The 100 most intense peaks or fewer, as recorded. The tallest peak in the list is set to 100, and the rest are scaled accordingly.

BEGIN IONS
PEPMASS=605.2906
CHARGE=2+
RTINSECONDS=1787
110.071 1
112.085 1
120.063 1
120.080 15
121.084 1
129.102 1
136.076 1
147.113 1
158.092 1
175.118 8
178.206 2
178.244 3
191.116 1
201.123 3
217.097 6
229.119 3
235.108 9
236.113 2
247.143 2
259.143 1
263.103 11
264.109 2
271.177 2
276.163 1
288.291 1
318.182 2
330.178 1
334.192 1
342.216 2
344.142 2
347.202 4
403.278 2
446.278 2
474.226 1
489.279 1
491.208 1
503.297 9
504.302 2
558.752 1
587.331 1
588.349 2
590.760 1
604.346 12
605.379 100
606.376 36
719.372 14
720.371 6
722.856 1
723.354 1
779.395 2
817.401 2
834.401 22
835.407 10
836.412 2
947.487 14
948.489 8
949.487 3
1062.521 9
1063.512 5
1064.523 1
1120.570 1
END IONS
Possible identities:
1) FDLDDTGVATR | 99%
PTMs: none; Molecular formula: C51H80N14O20; Explained intensity: 45%; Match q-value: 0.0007; Source protein: Uncharacterized protein (I4F81_002967, A0ACC3BR16); Residues whose order the peaks leave open: D5-T6
Annotated peaks:
| m/z | ion |
|---|---|
| 120.080 | immonium F |
| 121.084 | immonium F 13C |
| 158.092 | y1-NH3 |
| 175.118 | y1 |
| 201.123 | int(DL-CO) |
| 229.119 | int(DL) |
| 235.108 | a2 |
| 236.113 | a2 13C |
| 259.143 | y2-NH3 |
| 263.103 | b2 |
| 264.109 | b2 13C |
| 276.163 | y2 |
| 330.178 | y3-NH3 |
| 347.202 | y3 |
| 446.278 | y4 |
| 491.208 | b4 |
| 503.297 | y5 |
| 504.302 | y5 13C |
| 719.372 | y7 |
| 720.371 | y7 13C |
| 834.401 | y8 |
| 835.407 | y8 13C |
| 836.412 | y8 13C2 |
| 947.487 | y9 |
| 948.489 | y9 13C |
| 949.487 | y9 13C2 |
| 1062.521 | y10 |

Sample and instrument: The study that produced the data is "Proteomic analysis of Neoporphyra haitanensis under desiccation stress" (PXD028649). The sample was obtained from Pyropia haitanensis. Digestion protease: trypsin. These are HCD spectra acquired on Orbitrap Fusion Lumos.